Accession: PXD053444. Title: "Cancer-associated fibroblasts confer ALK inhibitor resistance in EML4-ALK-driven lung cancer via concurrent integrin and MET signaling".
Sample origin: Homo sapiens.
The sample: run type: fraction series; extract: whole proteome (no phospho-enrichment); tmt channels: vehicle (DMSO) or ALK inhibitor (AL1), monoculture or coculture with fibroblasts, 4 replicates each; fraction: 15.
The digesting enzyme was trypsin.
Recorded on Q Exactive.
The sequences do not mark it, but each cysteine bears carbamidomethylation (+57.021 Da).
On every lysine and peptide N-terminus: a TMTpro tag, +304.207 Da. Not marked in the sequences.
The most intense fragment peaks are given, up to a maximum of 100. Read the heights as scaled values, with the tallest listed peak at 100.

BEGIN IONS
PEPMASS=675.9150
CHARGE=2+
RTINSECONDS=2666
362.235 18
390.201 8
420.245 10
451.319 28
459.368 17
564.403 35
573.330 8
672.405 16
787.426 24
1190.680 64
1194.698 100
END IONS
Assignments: 362.24 = b1, 451.32 = y1, 564.40 = y2, 573.33 = b3, 672.41 = b4, 787.43 = b5
Candidate: GPNVDLK
How sure: very high
Runners-up: none
Molecular formula: C48[13C]14H105N11[15N]4O17
Calculated mass: 1349.8164 Da
Explained intensity: 40%
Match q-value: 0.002
Protein match: Protein AHNAK2 (AHNAK2, Q8IVF2)
Order taken from the database: P2-N3